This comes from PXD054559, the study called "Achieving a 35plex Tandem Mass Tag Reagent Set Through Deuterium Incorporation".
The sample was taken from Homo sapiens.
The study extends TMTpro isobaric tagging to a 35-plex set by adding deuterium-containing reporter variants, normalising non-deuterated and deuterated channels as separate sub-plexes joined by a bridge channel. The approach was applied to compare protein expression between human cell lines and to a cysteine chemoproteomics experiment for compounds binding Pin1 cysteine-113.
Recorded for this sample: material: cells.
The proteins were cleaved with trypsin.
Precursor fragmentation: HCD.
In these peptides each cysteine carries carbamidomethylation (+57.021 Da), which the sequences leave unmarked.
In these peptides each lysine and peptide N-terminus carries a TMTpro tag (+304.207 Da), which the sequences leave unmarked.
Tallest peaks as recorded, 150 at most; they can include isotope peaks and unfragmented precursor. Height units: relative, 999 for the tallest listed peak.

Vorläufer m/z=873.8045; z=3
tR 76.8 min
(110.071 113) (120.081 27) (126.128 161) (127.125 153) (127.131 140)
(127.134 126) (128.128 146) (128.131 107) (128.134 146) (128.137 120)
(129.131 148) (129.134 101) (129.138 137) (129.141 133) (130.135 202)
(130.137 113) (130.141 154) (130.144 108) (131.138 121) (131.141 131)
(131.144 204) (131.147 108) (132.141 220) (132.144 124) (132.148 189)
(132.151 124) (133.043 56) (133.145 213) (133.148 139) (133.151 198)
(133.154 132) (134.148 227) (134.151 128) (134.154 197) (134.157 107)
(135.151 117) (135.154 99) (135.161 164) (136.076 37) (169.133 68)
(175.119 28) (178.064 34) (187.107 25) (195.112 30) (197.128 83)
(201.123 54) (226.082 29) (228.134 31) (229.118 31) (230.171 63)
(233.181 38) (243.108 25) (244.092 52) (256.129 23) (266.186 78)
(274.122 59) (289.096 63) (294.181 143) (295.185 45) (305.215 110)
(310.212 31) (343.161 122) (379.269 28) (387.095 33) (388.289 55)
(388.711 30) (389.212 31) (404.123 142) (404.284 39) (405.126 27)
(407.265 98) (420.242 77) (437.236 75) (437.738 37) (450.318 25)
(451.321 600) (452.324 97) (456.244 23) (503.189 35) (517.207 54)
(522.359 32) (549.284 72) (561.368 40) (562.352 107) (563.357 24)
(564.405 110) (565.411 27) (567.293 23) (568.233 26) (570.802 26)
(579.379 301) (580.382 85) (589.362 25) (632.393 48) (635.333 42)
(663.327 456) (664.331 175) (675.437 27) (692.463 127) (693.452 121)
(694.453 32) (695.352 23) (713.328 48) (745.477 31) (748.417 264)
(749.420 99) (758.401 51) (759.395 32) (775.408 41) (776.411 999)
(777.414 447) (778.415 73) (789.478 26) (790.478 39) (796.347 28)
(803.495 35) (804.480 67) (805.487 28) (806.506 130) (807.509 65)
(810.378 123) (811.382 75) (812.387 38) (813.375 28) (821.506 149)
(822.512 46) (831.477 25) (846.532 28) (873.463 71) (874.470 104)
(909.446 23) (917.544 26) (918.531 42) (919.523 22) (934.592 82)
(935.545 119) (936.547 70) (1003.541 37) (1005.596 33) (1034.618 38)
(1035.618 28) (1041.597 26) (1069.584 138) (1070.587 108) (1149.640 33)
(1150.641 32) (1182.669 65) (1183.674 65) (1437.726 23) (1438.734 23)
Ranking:
1) DENLPPVICQDVENLQK | near certain
Modifications: only the fixed ones
Molecular formula: C101[13C]14H189N25[15N]4O37S
Error: +1.7 ppm
Bond coverage: 13 of 16
Observed mass: 2618.392 Da
Labelled peaks:
126.128 → reporter ion
127.125 → reporter ion
127.131 → reporter ion
127.134 → reporter ion
128.128 → reporter ion
128.131 → reporter ion
128.134 → reporter ion
128.137 → reporter ion
129.131 → reporter ion
129.134 → reporter ion
129.138 → reporter ion
129.141 → reporter ion
130.135 → reporter ion
130.137 → reporter ion
130.141 → reporter ion
130.144 → reporter ion
131.138 → reporter ion
131.141 → reporter ion
131.144 → reporter ion
131.147 → reporter ion
132.141 → reporter ion
132.144 → reporter ion
132.148 → reporter ion
132.151 → reporter ion
133.043 → imm. C(cam)
133.145 → reporter ion
133.148 → reporter ion
133.151 → reporter ion
133.154 → reporter ion
134.148 → reporter ion
134.151 → reporter ion
134.154 → reporter ion
134.157 → reporter ion
135.151 → reporter ion
135.154 → reporter ion
135.161 → reporter ion
169.133 → int(PV-CO)
195.112 → int(PP)
197.128 → int(PV)
201.123 → int(VE-CO)
226.082 → int(EN-H2O)
228.134 → int(NL)
229.118 → int(VE)
244.092 → int(EN)
274.122 → int(IC)
289.096 → int(CQ)
294.181 → int(PPV)
295.185 → int(PPV)+i
305.215 → tag ion
310.212 → int(PVI)
343.161 → int(QDV)
404.123 → int(CQD)
405.126 → int(CQD)+i
407.265 → int(LPPV)
420.242 → b1
451.321 → y1
452.324 → y1+i
456.244 → int(VENL)
503.189 → int(CQDV)
517.207 → int(ICQD)
549.284 → b2
561.368 → y2-H2O
562.352 → y2-NH3
563.357 → y2-NH3+i
567.293 → int(PPVIC)
579.379 → y2
580.382 → y2+i
635.333 → a3
663.327 → b3
664.331 → b3+i
675.437 → y3-NH3
692.463 → y3
695.352 → int(PPVICQ)
713.328 → int(PVICQD)
748.417 → a4
749.420 → a4+i
758.401 → b4-H2O
776.411 → b4
777.414 → b4+i
778.415 → b4+2i
789.478 → y4-NH3
806.506 → y4
807.509 → y4+i
917.544 → y5-H2O
935.545 → y5
936.547 → y5+i
1034.618 → y6
1035.618 → y6+i
1041.597 → a7
1069.584 → b7
1070.587 → b7+i
1149.640 → y7
1150.641 → y7+i
1182.669 → b8
1183.674 → b8+i
1437.726 → y9
1438.734 → y9+i